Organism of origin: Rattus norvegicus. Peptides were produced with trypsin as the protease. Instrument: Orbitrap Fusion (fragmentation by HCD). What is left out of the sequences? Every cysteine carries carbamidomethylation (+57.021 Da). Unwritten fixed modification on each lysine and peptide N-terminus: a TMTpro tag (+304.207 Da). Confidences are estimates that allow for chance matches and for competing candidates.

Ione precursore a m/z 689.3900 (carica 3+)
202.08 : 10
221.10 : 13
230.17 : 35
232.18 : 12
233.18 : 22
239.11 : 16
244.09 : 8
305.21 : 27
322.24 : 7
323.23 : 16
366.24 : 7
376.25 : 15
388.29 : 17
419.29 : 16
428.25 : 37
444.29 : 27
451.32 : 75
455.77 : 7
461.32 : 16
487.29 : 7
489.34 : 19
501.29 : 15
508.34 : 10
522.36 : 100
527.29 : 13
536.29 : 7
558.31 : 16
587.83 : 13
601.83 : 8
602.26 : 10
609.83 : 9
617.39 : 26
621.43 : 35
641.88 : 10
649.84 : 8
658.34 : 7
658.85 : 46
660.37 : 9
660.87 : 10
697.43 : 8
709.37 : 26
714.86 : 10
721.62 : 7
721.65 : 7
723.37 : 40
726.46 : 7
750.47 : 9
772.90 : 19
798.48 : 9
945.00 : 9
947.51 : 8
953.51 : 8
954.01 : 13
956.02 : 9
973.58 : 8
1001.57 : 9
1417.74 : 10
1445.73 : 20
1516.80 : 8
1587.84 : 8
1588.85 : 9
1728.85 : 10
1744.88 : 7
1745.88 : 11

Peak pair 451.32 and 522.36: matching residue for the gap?
Subtraction gives 71.04, which matches the residue mass of alanine (A) (71.04).

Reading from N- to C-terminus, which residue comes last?
K, lysine.

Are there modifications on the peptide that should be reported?
No, none.

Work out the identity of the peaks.
451.32 [y1 +K], 522.36 [y2 +A], 621.43 [y3 +V], 750.47 [y4 +E], 461.32 [b1 +R], 1001.57 [b7], 501.29 [b7++], 558.31 [b8++ +N], 601.83 [b9++ +S], 658.85 [b10++ +N], 1445.73 [b11 +E], 723.37 [b11++], 772.90 [b12++ +V], 1587.84 [y13-H2O], 697.43 [b4-NH3], 798.48 [b5-NH3], 428.25 [b6-NH3++], 649.84 [b10-H2O++], 714.86 [b11-NH3++], 973.58 [a7], 1417.74 [a11], 202.08 [internal NS], 244.09 [internal EN], 305.21 [whole tag], 1588.85 [y13-H2O isotope]

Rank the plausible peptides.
{"RPGVTGENSNEVAK": "99%"}